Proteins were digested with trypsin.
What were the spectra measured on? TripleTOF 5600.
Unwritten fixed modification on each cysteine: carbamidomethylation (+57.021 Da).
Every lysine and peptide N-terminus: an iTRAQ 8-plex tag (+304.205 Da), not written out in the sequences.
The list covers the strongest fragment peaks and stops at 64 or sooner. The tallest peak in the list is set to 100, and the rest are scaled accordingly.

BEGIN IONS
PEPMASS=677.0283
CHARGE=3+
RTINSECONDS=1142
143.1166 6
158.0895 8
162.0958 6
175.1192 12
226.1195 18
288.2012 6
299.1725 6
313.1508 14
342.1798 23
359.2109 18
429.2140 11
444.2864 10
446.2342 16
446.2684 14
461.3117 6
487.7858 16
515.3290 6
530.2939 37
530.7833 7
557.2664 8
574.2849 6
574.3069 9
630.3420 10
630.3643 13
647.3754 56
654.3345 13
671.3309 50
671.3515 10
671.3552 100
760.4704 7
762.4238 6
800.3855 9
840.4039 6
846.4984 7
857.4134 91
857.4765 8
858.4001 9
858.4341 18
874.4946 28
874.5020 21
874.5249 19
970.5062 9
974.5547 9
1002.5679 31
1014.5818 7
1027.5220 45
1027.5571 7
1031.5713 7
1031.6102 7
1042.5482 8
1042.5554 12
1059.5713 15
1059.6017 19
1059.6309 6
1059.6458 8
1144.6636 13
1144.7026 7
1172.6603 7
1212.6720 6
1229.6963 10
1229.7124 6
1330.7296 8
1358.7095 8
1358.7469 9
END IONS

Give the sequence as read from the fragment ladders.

Precursor m/z = 677.0283, charge = 3+, neutral mass = 2028.063 Da.

y-ion ladder, read starting at the C-terminus, from H2O plus a proton (19.018):
y1 175.1192: +156.1014 = R
y3 359.2109: +184.0917 = tentatively P + S, order unknown
y4 446.2342: +87.0233 = S
y5 574.2849: +128.0507 = Q
y6 671.3515: +97.0666 = P
y7 800.3855: +129.0340 = E
y8 857.4134: +57.0279 = G
y9 970.5062: +113.0928 = L/I
y10 1027.5220: +57.0158 = G
End of the y ladder to MH+: 1001.55 = a gap, not read here

b ions in order from the N-terminus, measured from a proton (1.007):
b1 461.3117: +460.3044 = R with the terminal +304.21
b(n) 647.3754: +186.0637 = tentatively W, or A + D, or E + G, order unknown
b(n) 760.4704: +113.0950 = L/I
b(n) 874.5020: +114.0316 = N
b(n) 1002.5679: +128.0659 = Q
b(n) 1059.5713: +57.0034 = G
b(n) 1172.6603: +113.0890 = L/I
b(n) 1229.6963: +57.0360 = G
b(n) 1358.7469: +129.0506 = E

That gives R(186.0637 Da)LNQGLGEPQS(184.0917 Da)R; these steps do not settle the rest. L stands for leucine or isoleucine, which have the same mass.

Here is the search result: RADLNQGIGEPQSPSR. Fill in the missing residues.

186.0637: AD, 186.064 by calculation
184.0917: PS, 184.085 by calculation
Peptide mass: 2028.066 Da (calculated).

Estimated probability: 99%
Assignments: 158.09 -> y1-NH3; 175.12 -> y1; 226.12 -> int(PQ); 299.17 -> int(QGI); 313.15 -> int(PQS); 342.18 -> y3-NH3; 359.21 -> y3; 429.21 -> y8++; 446.23 -> y4; 461.31 -> b1; 515.33 -> b2-NH3; 530.29 -> b7++; 557.27 -> y5-NH3; 574.28 -> y5; 630.34 -> b3-NH3; 647.38 -> b3; 671.35 -> y6; 671.36 -> parent-NH3+++; 760.47 -> b4; 800.39 -> y7; 857.41 -> y8; 857.48 -> b5-NH3; 874.50 -> b5; 970.51 -> y9; 1002.57 -> b6; 1027.52 -> y10; 1042.56 -> b7-NH3; 1059.57 -> b7; 1172.66 -> b8; 1212.67 -> b9-NH3; 1229.70 -> b9; 1358.75 -> b10